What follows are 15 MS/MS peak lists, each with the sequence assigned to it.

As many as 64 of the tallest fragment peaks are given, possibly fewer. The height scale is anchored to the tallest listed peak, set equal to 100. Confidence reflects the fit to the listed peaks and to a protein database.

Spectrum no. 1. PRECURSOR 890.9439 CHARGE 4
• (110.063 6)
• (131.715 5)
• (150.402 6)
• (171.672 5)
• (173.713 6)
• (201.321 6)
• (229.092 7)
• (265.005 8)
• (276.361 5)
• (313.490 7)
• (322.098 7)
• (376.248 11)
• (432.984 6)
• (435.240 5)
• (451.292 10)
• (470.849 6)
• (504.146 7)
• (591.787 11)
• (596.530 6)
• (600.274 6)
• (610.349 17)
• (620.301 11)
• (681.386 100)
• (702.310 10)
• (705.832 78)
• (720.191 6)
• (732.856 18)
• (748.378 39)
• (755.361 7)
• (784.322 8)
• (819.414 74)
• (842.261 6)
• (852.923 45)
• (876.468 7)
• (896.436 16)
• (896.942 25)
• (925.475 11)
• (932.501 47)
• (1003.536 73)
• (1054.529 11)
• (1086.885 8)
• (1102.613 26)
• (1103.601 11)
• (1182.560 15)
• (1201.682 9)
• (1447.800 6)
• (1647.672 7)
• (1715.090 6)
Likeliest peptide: (+304.21)-ASFAPM(+15.99)EQGNGVFLSPDGSM(+15.99)VVAIASNC(+57.02)LVR
Match confidence: 90%
Could also be: none
Backbone bonds with an ion: 14 of 30
Fragment ions: internal-GNG (229.09), b1 (376.25), b3 (610.35), b4 (681.39), y6 (748.38), y7 (819.41), y16++ (852.92), y17++ (896.44), y17++ 13C (896.94), b6 (925.48), y8 (932.50), y9 (1003.54), b7 (1054.53), y10 (1102.61), b8 (1182.56), y11 (1201.68)

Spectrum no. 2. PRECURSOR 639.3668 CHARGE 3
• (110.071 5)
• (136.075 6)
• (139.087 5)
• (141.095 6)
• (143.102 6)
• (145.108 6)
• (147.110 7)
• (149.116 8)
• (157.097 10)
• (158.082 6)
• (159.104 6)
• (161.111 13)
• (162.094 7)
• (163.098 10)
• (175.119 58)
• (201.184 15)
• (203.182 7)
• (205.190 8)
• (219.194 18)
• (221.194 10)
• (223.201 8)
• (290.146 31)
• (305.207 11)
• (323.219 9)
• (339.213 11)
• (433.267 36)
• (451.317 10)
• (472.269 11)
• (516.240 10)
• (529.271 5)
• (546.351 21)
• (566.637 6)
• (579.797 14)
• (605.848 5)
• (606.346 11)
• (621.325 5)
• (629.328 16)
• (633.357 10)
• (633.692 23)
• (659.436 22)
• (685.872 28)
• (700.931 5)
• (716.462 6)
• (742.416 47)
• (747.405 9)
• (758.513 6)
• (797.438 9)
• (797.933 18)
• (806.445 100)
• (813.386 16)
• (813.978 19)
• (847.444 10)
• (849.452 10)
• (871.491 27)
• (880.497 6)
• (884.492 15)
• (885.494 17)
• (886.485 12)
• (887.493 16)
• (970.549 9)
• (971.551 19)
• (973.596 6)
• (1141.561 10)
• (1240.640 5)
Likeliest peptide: (+304.21)-QLLVGASIGTRPEDR
Match confidence: 99%
Could also be: none
Backbone bonds with an ion: 8 of 14
Fragment ions: internal-VG (157.10), y1 (175.12), y2 (290.15), b1 (433.27), y4 (516.24), b2 (546.35), y11++ (579.80), y12++ (629.33), p-H2O+++ (633.36), p-NH3+++ (633.69), b3 (659.44), y13++ (685.87), b11++ (700.93), y14++ (742.42), b4 (758.51), y7-NH3 (813.39), b13++ (813.98), b14++ (871.49), b7 (973.60), y11-NH3 (1141.56), y12-NH3 (1240.64)

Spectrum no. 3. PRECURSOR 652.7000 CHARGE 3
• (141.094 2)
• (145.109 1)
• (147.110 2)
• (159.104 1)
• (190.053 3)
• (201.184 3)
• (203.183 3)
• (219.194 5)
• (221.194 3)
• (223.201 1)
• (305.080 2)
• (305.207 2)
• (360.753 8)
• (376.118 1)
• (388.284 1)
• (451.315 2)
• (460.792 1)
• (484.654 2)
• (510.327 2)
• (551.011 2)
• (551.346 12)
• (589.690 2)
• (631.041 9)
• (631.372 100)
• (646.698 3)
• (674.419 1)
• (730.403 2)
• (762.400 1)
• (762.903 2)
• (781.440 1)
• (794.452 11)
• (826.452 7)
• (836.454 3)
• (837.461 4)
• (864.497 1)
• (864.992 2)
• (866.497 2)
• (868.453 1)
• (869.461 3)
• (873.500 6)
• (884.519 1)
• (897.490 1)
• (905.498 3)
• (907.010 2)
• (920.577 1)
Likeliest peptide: (+42.01)-M(+15.99)DAEK(+304.21)VAELRK(+304.21)
Match confidence: 90%
Could also be: none
Backbone bonds with an ion: 7 of 10
Fragment ions: b1 (190.05), b2 (305.08), y3++ (360.75), b3 (376.12), y1 (451.32), y5++ (460.79), y6++ (510.33), y9+++ (551.35), y10+++ (589.69), p-CH4SO+++ (631.37), p-H2O+++ (646.70), y5 (920.58)

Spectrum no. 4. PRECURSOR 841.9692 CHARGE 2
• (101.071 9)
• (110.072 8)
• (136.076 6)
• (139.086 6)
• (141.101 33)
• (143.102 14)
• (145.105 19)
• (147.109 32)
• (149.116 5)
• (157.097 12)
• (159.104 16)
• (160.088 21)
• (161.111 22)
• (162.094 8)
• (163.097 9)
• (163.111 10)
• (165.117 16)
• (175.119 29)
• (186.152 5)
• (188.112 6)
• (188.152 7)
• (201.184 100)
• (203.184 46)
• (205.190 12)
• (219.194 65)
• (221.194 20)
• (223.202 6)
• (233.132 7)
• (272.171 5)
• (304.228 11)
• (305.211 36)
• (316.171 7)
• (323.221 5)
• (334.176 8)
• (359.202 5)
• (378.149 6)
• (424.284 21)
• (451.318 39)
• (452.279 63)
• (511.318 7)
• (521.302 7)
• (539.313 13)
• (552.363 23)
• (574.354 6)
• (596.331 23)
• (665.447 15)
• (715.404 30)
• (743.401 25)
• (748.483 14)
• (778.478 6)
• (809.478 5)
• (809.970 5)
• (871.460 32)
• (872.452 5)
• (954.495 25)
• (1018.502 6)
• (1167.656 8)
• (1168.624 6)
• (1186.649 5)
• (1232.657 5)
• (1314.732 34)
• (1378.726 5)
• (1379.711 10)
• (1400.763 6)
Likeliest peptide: (+304.21)-FSGFQM(+15.99)LTK(+304.21)
Match confidence: 99%
Could also be: none
Backbone bonds with an ion: 8 of 8
Fragment ions: Imm-Q (101.07), intact tag (305.21), a1 (424.28), y1 (451.32), b1 (452.28), a2 (511.32), b2-H2O (521.30), b2 (539.31), y2 (552.36), b3 (596.33), y3 (665.45), a4 (715.40), b4 (743.40), y4-CH4SO (748.48), p-CH4SO++ (809.97), b5 (871.46), b6-CH4SO (954.50), b6 (1018.50), b8-CH4SO (1168.62)

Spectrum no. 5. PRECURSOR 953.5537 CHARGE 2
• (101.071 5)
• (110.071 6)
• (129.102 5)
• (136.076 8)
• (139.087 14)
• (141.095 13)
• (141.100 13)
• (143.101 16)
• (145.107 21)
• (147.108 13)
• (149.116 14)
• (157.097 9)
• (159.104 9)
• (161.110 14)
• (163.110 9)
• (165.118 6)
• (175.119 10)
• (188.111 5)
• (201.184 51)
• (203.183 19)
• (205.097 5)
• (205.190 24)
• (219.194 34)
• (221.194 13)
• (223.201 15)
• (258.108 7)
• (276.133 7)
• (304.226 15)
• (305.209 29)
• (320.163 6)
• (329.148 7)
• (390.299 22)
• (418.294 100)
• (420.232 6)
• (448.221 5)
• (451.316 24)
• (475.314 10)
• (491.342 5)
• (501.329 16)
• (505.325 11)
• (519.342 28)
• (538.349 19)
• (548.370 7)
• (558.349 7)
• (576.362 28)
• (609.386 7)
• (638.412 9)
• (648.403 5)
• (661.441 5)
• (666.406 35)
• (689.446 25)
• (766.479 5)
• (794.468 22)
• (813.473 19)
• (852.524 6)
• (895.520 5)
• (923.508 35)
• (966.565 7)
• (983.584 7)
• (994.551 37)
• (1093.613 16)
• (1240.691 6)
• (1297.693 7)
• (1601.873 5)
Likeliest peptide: (+304.21)-LTFQEAVFGASK(+304.21)
Match confidence: 99%
Could also be: none
Backbone bonds with an ion: 11 of 11
Fragment ions: Imm-Q (101.07), internal-FG (205.10), internal-QE (258.11), internal-FQ (276.13), intact tag (305.21), a1 (390.30), b1 (418.29), y1 (451.32), a2 (491.34), b2-H2O (501.33), b2 (519.34), y2 (538.35), y3 (609.39), a3 (638.41), b3-H2O (648.40), b3 (666.41), b4 (794.47), y5 (813.47), y6-NH3 (895.52), b5 (923.51), y7-NH3 (966.57), y7 (983.58), b6 (994.55), b7 (1093.61), b8 (1240.69), b9 (1297.69)

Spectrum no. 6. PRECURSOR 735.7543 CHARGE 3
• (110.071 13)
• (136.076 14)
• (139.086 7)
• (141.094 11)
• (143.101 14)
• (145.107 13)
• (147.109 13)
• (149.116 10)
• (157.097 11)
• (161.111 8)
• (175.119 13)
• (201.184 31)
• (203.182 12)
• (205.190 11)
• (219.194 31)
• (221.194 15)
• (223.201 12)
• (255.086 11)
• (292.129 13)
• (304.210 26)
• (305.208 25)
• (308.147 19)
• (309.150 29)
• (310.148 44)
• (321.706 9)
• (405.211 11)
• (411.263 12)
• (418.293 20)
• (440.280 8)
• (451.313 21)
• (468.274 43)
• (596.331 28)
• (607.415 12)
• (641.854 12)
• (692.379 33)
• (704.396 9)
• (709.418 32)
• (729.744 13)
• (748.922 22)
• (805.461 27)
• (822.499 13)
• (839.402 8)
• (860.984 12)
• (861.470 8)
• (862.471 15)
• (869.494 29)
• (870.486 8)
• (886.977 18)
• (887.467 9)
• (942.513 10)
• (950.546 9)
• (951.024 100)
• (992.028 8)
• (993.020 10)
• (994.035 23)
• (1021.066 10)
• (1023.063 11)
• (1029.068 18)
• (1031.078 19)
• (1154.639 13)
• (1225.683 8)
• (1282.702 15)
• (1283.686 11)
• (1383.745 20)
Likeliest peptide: (+304.21)-YQLLTGAGFEVDRK(+304.21)
Match confidence: 99%
Could also be: none
Backbone bonds with an ion: 11 of 13
Fragment ions: Imm-Y (136.08), y2++ (304.21), y4++ (411.26), a1 (440.28), y1 (451.31), b1 (468.27), b2 (596.33), y2 (607.42), y9++ (641.85), y10++ (692.38), b3 (709.42), p-H2O+++ (729.74), y11++ (748.92), y12++ (805.46), b4 (822.50), y13-NH3++ (860.98), y13++ (869.49), y5 (950.55), y7 (1154.64), y8 (1225.68), y9 (1282.70), y10 (1383.75)

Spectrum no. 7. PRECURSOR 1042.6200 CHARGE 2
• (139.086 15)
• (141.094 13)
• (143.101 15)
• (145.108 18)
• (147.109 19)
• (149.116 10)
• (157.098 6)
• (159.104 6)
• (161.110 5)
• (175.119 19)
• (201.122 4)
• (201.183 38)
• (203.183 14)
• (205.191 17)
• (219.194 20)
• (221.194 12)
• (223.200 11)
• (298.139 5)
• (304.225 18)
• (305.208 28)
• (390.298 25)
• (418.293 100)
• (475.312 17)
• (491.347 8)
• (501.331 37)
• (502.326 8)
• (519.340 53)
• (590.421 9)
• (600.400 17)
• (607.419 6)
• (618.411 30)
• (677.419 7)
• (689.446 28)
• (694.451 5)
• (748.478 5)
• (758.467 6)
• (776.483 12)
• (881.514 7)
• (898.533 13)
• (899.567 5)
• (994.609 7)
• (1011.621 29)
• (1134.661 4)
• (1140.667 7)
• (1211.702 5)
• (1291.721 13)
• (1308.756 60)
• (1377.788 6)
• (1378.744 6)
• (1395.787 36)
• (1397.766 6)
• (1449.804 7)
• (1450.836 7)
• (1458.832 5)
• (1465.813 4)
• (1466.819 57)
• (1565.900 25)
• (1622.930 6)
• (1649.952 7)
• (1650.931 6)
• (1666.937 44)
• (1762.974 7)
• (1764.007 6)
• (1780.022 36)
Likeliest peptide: (+304.21)-LTVASPAELGFSK(+304.21)R
Match confidence: 99%
Could also be: none
Backbone bonds with an ion: 12 of 13
Fragment ions: y1 (175.12), internal-TV (201.12), internal-PAE (298.14), a1 (390.30), b1 (418.29), a2 (491.35), b2-H2O (501.33), b2 (519.34), a3 (590.42), b3-H2O (600.40), y2 (607.42), b3 (618.41), y3-NH3 (677.42), b4 (689.45), y3 (694.45), b5-H2O (758.47), b5 (776.48), y5-NH3 (881.51), y5 (898.53), y6-NH3 (994.61), y6 (1011.62), y7 (1140.67), y8 (1211.70), y9-NH3 (1291.72), y9 (1308.76), y10-H2O (1377.79), y10-NH3 (1378.74), y10 (1395.79), y11-NH3 (1449.80), y11 (1466.82), y12 (1565.90), y13 (1666.94)

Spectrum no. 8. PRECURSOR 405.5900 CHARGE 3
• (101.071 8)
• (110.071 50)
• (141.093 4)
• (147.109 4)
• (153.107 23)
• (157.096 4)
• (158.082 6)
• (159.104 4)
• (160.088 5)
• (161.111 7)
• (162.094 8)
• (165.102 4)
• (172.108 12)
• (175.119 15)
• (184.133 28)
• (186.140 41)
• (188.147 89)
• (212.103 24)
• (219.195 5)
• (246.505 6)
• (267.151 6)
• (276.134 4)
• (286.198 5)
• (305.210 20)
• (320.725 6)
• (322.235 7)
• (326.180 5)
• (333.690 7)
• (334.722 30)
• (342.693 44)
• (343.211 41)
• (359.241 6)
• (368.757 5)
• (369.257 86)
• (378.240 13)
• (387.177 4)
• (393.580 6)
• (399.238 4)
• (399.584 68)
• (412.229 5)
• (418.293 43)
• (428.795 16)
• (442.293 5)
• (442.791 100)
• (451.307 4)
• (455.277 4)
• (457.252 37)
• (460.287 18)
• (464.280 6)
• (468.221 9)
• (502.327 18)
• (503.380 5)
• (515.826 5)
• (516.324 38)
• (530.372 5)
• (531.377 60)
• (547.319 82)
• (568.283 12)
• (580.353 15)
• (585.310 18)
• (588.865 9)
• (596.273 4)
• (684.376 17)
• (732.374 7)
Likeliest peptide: (+304.21)-LLHSTAIR
Match confidence: 99%
Could also be: none
Backbone bonds with an ion: 7 of 7
Fragment ions: Imm-H (110.07), y1 (175.12), intact tag (305.21), y6-H2O++ (333.69), b3++ (334.72), y6++ (342.69), y3 (359.24), b4++ (378.24), y7++ (399.24), p-H2O+++ (399.58), b1 (418.29), b6-H2O++ (455.28), y4 (460.29), b6++ (464.28), a2 (503.38), b2 (531.38), y5 (547.32), y6 (684.38)

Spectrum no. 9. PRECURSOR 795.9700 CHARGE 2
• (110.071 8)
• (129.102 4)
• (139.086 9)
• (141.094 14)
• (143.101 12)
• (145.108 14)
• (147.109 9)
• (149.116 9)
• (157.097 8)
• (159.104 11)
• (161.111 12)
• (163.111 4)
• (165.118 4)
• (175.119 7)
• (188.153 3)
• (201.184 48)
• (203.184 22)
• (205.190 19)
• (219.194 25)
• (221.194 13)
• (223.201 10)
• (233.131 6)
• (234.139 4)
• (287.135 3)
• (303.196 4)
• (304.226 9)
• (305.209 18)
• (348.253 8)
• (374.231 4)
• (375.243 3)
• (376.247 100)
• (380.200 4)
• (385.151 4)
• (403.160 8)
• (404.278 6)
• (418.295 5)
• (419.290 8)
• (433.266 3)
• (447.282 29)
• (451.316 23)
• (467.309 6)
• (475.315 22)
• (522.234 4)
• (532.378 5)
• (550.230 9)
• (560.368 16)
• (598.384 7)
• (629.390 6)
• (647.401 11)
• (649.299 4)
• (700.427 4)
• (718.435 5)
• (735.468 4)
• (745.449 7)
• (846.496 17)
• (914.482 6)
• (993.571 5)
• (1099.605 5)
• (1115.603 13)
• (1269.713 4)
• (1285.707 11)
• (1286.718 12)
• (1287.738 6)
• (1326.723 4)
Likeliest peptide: (+304.21)-AALSAQFFK(+304.21)
Match confidence: 99%
Could also be: none
Backbone bonds with an ion: 8 of 8
Fragment ions: internal-SAQ (287.14), intact tag (305.21), a1 (348.25), b1 (376.25), a2 (419.29), b2 (447.28), y1 (451.32), a3 (532.38), b3 (560.37), y2 (598.38), b4-H2O (629.39), b4 (647.40), b5-H2O (700.43), b5 (718.44), y3 (745.45), b6 (846.50), b7 (993.57)

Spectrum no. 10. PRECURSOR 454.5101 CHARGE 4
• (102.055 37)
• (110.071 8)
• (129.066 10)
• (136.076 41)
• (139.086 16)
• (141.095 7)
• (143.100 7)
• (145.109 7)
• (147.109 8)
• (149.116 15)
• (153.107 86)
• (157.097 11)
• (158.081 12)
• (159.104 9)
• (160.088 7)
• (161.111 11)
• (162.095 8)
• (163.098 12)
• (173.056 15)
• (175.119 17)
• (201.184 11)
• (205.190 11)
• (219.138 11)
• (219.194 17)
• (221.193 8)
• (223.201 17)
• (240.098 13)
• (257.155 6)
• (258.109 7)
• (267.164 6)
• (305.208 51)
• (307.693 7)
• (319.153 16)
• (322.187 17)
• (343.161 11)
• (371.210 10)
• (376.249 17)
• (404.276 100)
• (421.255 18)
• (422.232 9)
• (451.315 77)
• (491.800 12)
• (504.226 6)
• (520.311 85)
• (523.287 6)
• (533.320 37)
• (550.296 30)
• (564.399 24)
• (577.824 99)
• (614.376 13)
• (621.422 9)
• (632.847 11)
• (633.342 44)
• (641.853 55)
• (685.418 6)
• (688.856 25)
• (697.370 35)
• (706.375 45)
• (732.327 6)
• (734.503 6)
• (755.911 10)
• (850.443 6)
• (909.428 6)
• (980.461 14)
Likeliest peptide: (+304.21)-VEQDGK(+304.21)EVFR
Match confidence: 99%
Could also be: none
Backbone bonds with an ion: 9 of 9
Fragment ions: Imm-E (102.06), internal-DG (173.06), y1 (175.12), internal-EQ-H2O (240.10), internal-EQ (258.11), y2 (322.19), b1 (404.28), y3 (421.26), y5++ (491.80), y6++ (520.31), b2 (533.32), y4 (550.30), y7++ (577.82), y8-H2O++ (632.85), y8-NH3++ (633.34), y8++ (641.85), y9-H2O++ (697.37), y9++ (706.38)

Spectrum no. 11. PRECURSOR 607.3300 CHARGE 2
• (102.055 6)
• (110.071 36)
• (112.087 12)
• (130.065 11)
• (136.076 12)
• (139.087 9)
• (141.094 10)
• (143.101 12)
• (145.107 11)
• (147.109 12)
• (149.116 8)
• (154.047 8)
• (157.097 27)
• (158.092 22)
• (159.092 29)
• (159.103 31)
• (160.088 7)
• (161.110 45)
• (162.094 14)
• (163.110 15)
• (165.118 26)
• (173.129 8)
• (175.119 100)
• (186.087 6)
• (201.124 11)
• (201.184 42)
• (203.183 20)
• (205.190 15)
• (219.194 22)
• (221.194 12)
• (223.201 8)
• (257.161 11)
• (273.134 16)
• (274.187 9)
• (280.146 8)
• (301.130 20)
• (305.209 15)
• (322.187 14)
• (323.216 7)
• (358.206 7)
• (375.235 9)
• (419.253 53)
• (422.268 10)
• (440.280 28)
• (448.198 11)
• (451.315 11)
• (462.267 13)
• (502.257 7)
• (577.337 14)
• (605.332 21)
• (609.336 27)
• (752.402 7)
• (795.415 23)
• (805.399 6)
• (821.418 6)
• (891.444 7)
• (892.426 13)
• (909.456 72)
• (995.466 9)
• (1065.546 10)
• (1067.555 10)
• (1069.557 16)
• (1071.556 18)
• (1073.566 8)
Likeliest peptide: (+304.21)-NWFSTVR
Match confidence: 99%
Could also be: none
Backbone bonds with an ion: 6 of 6
Fragment ions: Imm-R-NH3 (112.09), y1-NH3 (158.09), Imm-W (159.09), y1 (175.12), y2-NH3 (257.16), y2 (274.19), y3-NH3 (358.21), y3 (375.24), b1 (419.25), y4 (462.27), a2 (577.34), b2 (605.33), y5 (609.34), b3 (752.40), y6 (795.42), b4-H2O (821.42)

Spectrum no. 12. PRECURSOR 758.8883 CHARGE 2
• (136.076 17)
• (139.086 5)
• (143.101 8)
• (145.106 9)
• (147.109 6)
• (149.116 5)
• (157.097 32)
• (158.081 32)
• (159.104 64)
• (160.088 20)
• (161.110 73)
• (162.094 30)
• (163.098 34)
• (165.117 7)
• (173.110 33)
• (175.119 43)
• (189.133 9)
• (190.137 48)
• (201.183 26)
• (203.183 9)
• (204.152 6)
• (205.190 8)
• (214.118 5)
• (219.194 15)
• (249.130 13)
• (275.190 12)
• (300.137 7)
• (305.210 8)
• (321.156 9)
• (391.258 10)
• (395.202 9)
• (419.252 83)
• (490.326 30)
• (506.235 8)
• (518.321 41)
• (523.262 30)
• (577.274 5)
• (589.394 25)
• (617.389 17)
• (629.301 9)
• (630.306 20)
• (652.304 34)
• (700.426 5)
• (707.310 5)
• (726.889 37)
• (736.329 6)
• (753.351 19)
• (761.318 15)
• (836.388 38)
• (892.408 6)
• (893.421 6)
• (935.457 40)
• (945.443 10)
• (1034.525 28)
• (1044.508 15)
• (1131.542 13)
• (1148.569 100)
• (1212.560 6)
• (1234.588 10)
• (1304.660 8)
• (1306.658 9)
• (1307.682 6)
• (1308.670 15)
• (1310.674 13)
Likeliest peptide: (+304.21)-NVVM(+15.99)TEQGYR
Match confidence: 99%
Could also be: none
Backbone bonds with an ion: 8 of 9
Fragment ions: Imm-Y (136.08), y1 (175.12), intact tag (305.21), y2-NH3 (321.16), a1 (391.26), y3 (395.20), b1 (419.25), a2 (490.33), y4-NH3 (506.24), b2 (518.32), y4 (523.26), a3 (589.39), b3 (617.39), y5 (652.30), b4-CH4SO (700.43), p-CH4SO++ (726.89), y6-NH3 (736.33), y6 (753.35), y7-CH4SO (836.39), y8-CH4SO (935.46), y9-CH4SO (1034.53)

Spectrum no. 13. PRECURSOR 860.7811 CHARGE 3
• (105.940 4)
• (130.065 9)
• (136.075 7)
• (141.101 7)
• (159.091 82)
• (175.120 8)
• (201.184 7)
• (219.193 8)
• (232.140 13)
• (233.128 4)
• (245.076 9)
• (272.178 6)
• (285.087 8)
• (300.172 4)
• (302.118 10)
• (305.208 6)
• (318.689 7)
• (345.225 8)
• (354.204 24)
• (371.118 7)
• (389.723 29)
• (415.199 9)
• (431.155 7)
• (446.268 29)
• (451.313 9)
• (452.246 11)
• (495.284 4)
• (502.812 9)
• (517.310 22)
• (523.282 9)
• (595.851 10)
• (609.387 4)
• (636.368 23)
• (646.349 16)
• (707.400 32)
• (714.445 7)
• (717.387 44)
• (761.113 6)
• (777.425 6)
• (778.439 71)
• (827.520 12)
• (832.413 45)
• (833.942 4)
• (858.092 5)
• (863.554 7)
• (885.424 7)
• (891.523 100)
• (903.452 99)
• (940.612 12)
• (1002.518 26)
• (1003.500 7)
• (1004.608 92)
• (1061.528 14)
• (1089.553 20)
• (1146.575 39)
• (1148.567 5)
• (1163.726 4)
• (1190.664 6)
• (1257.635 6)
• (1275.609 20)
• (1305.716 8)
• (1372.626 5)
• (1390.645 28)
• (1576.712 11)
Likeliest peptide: (+304.21)-M(+15.99)ALAALLWDEGSVADAEATLGR
Match confidence: 99%
Could also be: none
Backbone bonds with an ion: 21 of 21
Fragment ions: Imm-W (159.09), y1 (175.12), y2 (232.14), internal-DE (245.08), internal-LW (300.17), y3 (345.23), internal-LWD (415.20), internal-WDE (431.16), y4 (446.27), b1 (452.25), a2 (495.28), y5 (517.31), b2 (523.28), b3 (636.37), y6 (646.35), b4 (707.40), b5-CH4SO (714.45), y7 (717.39), b5 (778.44), y8 (832.41), b6 (891.52), y9 (903.45), b7-CH4SO (940.61), y10 (1002.52), b7 (1004.61), y11 (1089.55), y12 (1146.58), y13 (1275.61), b9 (1305.72), y14-H2O (1372.63), y14 (1390.65), y15 (1576.71)

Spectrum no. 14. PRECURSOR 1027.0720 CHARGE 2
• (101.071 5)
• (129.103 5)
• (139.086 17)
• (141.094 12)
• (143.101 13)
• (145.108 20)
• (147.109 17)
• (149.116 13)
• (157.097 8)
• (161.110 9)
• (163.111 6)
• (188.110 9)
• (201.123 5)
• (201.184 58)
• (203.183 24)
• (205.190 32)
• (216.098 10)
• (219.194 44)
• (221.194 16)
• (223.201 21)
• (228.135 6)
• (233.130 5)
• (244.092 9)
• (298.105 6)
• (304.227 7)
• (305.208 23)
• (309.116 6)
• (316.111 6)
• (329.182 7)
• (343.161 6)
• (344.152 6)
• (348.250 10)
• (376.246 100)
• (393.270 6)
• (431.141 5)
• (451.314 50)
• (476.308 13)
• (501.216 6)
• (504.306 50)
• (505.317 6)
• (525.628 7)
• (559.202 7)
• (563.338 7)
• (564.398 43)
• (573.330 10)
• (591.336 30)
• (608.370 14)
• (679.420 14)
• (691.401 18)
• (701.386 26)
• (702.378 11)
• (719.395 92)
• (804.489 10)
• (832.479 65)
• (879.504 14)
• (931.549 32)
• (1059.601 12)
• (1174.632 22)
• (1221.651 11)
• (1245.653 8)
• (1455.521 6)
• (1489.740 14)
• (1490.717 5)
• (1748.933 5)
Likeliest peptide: (+304.21)-AQSQIVQDAEDIK(+304.21)
Match confidence: 99%
Could also be: none
Backbone bonds with an ion: 12 of 12
Fragment ions: Imm-Q (101.07), internal-QS (216.10), internal-QD (244.09), intact tag (305.21), internal-DAE (316.11), internal-SQI (329.18), internal-VQD (343.16), internal-QSQ (344.15), a1 (348.25), b1 (376.25), internal-DAED (431.14), y1 (451.31), a2 (476.31), b2 (504.31), a3 (563.34), y2 (564.40), b3-H2O (573.33), b3 (591.34), y3 (679.42), a4 (691.40), b4-H2O (701.39), b4-NH3 (702.38), b4 (719.40), b5 (832.48), y5 (879.50), b6 (931.55), b7 (1059.60), b8 (1174.63), y8 (1221.65), b9 (1245.65), b11 (1489.74)

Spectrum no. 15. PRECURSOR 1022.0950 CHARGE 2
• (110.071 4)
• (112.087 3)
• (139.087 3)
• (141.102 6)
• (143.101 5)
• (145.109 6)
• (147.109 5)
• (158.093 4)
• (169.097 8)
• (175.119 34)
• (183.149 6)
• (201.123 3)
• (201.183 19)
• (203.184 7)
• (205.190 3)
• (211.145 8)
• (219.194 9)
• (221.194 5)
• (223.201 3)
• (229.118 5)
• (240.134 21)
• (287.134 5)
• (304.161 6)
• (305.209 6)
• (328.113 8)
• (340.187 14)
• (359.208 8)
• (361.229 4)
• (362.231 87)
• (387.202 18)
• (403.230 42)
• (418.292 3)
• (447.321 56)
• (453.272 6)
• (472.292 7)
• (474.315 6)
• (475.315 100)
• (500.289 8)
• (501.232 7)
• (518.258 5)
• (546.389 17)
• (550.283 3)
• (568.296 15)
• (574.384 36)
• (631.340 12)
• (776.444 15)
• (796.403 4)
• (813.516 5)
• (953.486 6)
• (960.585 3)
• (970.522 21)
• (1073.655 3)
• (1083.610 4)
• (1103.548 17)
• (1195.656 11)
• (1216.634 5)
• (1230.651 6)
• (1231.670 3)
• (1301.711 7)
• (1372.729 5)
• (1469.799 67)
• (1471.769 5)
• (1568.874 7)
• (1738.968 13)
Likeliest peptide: (+304.21)-GLVPAAFLPLELDVER
Match confidence: 99%
Could also be: none
Backbone bonds with an ion: 13 of 15
Fragment ions: Imm-R-NH3 (112.09), internal-PA-CO (141.10), y1-NH3 (158.09), internal-PA (169.10), y1 (175.12), internal-LP-CO (183.15), internal-LD-CO (201.12), internal-LP (211.15), internal-LD (229.12), internal-PAA (240.13), y2-NH3 (287.13), y2 (304.16), internal-PLE (340.19), b1 (362.23), internal-PAAF (387.20), y3 (403.23), a2 (447.32), internal-LPLE (453.27), b2 (475.32), internal-PAAFL (500.29), y4-NH3 (501.23), y4 (518.26), a3 (546.39), internal-PLELD (568.30), b3 (574.38), y5 (631.34), b6 (813.52), y8-NH3 (953.49), b7 (960.59), y8 (970.52), b8 (1073.66), y9 (1083.61), y10 (1230.65), y11 (1301.71), y12 (1372.73), y13 (1469.80), y14 (1568.87)

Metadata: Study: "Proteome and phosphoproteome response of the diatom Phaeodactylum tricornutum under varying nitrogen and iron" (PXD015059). The origin of the sample is Phaeodactylum tricornutum. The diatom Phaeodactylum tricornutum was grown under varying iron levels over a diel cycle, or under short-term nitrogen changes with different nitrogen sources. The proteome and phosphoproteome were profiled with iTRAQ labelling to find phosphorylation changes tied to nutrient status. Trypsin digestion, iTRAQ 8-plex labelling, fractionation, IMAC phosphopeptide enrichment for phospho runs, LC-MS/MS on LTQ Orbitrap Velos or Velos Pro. Digestion protease: trypsin. Instrument: LTQ Orbitrap Velos.